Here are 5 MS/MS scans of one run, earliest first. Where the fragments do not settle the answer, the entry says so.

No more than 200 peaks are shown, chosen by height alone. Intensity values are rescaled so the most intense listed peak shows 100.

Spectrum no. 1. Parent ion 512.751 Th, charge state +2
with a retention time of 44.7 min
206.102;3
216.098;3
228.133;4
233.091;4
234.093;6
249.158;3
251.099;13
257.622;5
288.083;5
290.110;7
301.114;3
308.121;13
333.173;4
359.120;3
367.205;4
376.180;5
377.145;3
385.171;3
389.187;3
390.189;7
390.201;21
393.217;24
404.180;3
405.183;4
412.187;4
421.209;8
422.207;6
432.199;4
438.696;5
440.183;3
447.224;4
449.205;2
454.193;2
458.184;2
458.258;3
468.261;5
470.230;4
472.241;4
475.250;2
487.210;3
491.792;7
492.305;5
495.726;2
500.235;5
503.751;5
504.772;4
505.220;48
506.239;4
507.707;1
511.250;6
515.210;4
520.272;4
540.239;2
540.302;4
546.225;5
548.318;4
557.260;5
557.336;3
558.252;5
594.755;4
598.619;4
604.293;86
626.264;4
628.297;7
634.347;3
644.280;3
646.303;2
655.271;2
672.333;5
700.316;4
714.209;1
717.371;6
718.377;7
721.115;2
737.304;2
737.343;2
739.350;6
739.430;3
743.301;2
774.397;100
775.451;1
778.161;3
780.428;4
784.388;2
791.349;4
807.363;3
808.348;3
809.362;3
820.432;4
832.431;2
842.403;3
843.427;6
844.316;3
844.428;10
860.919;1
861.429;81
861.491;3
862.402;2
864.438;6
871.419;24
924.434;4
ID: YSGLVDGDAK
Match confidence: very strong
Molecular formula: C44H69N11O17; Explained intensity: 55%; Cleavages seen: 8 of 9; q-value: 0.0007; Organism: Flavobacterium johnsoniae; Stretches of unproven order: A9-K10
Peak identities:
- 774.397: y8
- 604.293: y6
- 861.429: y9
- 505.220: y5
- 390.201: y4
- 308.121: b3
- 251.099: b2
- 421.209: b4
- 290.110: b3-H2O
- 843.427: y9-H2O
- 717.371: y7
- 288.083: internal DGD
- 503.751: p-H2O^2+
- 333.173: y3
- 233.091: b2-H2O
- 520.272: b5
- 359.120: internal DGDA
- 807.363: b8
- 487.210: y5-H2O

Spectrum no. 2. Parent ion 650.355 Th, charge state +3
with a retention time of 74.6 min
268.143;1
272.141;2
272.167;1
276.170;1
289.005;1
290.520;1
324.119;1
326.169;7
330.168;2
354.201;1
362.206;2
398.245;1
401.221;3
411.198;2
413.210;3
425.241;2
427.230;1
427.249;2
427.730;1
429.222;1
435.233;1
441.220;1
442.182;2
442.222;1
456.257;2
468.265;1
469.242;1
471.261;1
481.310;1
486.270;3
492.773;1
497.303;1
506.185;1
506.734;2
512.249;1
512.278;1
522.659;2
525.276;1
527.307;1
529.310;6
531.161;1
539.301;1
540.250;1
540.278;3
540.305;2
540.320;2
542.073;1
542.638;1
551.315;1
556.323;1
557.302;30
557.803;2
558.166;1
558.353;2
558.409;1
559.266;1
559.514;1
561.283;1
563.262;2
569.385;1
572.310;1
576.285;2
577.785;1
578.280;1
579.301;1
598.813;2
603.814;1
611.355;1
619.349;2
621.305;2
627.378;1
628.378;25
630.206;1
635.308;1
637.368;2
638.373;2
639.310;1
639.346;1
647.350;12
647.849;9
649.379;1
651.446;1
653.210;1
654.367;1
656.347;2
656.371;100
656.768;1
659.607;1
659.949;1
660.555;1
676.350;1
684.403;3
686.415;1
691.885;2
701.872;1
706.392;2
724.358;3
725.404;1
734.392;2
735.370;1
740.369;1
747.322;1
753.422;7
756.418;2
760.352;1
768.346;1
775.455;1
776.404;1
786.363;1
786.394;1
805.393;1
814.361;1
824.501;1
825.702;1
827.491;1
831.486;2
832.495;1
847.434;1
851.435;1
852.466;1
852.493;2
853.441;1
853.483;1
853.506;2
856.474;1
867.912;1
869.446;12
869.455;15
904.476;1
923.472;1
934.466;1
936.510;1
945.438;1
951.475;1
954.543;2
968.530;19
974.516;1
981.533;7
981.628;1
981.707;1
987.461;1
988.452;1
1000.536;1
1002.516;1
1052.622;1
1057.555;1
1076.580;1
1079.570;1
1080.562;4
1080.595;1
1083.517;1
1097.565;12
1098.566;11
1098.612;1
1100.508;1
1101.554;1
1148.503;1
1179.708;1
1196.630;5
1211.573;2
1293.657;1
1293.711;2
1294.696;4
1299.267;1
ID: RLESAVPVEVYS[-18.0106]PVFFK
Match confidence: strong
Molecular formula: C94H141N21O24; Explained intensity: 65%; Cleavages seen: 10 of 16; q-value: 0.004; Organism: Flavobacterium johnsoniae; Stretches of unproven order: R1-S4, V14-K17
Peak identities:
- 656.371: b6
- 557.302: b5
- 628.378: a6
- 968.530: y8
- 869.455: y7
- 1097.565: y9
- 647.350: y11^2+
- 1098.566: y9 13C
- 647.849: y11^2+ 13C
- 981.533: b9
- 753.422: b7
- 326.169: internal PVE
- 529.310: a5
- 1196.630: y10
- 1294.696: b12-H2O
- 486.270: b4
- 540.278: b5-NH3
- 852.493: b8
- 706.392: y6
- 425.241: internal VPVE
- 637.368: y5
- 598.813: y10^2+
- 330.168: internal LES
- 540.320: y4
- 1293.711: y11
- 435.233: y7^2+
- 468.265: b4-H2O
- 469.242: b4-NH3
- 851.435: y7-H2O
- 1079.570: y9-H2O
- 539.301: b5-H2O
- 639.346: b6-NH3
- 1080.595: b10
- 276.170: y2-H2O
- 824.501: a8

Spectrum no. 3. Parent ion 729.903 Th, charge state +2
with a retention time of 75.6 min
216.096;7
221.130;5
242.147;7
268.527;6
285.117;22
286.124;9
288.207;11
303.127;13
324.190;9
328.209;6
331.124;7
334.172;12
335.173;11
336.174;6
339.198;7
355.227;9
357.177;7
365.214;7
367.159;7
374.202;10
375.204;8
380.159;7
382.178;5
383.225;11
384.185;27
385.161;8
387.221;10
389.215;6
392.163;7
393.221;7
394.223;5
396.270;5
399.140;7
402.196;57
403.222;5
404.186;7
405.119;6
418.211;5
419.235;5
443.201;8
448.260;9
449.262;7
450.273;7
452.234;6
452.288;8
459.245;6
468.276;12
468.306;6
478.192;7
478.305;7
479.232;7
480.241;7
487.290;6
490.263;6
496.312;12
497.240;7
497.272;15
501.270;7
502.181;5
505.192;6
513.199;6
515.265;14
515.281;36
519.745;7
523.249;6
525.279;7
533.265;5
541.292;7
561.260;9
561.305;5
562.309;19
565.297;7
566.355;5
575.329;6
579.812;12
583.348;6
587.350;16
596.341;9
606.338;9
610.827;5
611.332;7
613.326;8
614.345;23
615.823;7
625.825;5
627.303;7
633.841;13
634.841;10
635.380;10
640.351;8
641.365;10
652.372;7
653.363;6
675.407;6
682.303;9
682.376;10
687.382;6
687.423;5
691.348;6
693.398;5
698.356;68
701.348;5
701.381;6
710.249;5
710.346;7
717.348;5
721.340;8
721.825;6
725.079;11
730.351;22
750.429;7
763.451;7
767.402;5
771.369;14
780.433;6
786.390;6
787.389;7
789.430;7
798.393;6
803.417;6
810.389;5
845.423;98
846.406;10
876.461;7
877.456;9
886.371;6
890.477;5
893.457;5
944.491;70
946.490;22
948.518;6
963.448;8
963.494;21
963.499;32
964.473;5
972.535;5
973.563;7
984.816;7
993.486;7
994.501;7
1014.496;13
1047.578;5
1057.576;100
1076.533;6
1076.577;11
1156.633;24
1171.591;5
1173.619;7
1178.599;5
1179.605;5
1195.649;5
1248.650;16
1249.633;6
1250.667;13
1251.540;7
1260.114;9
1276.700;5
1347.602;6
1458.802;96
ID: PIATISSSWLDIR
Match confidence: strong
Molecular formula: C66H107N17O20; Explained intensity: 13%; Cleavages seen: 6 of 12; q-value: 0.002; Organism: Flavobacterium johnsoniae; Stretches of unproven order: P1-I2, A3-T4, S8-D11, I12-R13
Peak identities:
- 1458.802: p
- 963.494: y8
- 1248.650: y11
- 496.312: b5
- 1076.577: y9
- 288.207: y2
- 383.225: b4
- 365.214: b4-H2O
- 652.372: b7-H2O
- 478.305: b5-H2O
- 615.823: y11-H2O^2+
- 789.430: y6
- 876.461: y7
- 583.348: b6
- 1171.591: b11

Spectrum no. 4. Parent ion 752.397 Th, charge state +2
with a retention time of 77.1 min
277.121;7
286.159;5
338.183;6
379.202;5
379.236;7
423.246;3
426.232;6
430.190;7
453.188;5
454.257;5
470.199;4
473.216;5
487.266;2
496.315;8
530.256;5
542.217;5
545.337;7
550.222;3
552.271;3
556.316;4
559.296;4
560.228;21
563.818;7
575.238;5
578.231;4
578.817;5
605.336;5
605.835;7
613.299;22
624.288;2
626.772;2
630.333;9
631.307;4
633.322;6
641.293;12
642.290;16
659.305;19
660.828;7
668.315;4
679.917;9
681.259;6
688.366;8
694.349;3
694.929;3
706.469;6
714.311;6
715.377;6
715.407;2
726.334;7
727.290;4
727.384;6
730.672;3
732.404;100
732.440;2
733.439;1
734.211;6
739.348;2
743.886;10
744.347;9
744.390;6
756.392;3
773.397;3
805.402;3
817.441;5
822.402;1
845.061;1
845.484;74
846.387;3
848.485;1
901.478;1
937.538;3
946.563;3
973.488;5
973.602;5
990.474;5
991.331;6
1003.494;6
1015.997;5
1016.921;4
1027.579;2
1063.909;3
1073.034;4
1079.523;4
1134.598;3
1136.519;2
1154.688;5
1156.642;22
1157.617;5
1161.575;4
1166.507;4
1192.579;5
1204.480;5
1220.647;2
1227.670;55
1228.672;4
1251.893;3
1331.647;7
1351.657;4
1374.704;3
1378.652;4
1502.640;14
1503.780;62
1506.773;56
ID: EFAET[-18.0106]VIPFIAER
Match confidence: weak
Alternative assignments: EFAE[-18.0106]TVIPFIAER (very weak)
Localization is not certain.
Peak identities (top candidate):
- 732.404: y6
- 845.484: y7
- 1503.780: p
- 1227.670: y11
- 1156.642: y10
- 560.228: b5
- 659.305: b6
- 641.293: b6-H2O
- 743.886: p-NH3^2+
- 605.835: y11-NH3^2+
- 277.121: b2
- 744.390: p-NH3^2+ 13C
- 715.377: y6-NH3
- 578.817: y10^2+
- 542.217: b5-H2O
- 605.336: y11-H2O^2+
- 631.307: a6
- 1228.672: y11 13C
- 423.246: y7^2+
- 1027.579: y9

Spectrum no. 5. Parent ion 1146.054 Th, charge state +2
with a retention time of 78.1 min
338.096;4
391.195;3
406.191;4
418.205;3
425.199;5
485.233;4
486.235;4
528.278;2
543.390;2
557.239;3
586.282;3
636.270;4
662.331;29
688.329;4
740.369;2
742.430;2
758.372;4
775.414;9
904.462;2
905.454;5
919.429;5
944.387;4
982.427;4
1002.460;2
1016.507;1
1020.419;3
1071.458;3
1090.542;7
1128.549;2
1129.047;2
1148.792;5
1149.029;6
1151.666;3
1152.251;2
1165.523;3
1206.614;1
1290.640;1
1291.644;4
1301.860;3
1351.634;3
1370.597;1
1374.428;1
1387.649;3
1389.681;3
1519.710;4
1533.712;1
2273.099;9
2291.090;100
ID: NQEITTAGGESLWELPFADGR
Match confidence: strong
Molecular formula: C100H151N27O35; Explained intensity: 61%; Cleavages seen: 9 of 20; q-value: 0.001; Organism: Flavobacterium johnsoniae; Stretches of unproven order: N1-I4, T6-A7, G8-E10, S11-L12, P16-F17, A18-R21
Peak identities:
- 2291.090: p
- 662.331: y6
- 775.414: y7
- 1090.542: y9
- 758.372: b7
- 485.233: b4
- 1387.649: b13
- 418.205: y4
- 586.282: b5
- 1071.458: b11-NH3
- 740.369: b7-H2O
- 904.462: y8
- 1290.640: y11
- 1016.507: y19-NH3^2+
- 1370.597: b13-NH3
- 1533.712: y14

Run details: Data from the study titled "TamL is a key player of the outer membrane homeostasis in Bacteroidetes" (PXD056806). The analysed material came from Flavobacterium johnsoniae. Recorded for this sample: medium: CYE medium. Protease for the digest: trypsin. Run on timsTOF Pro.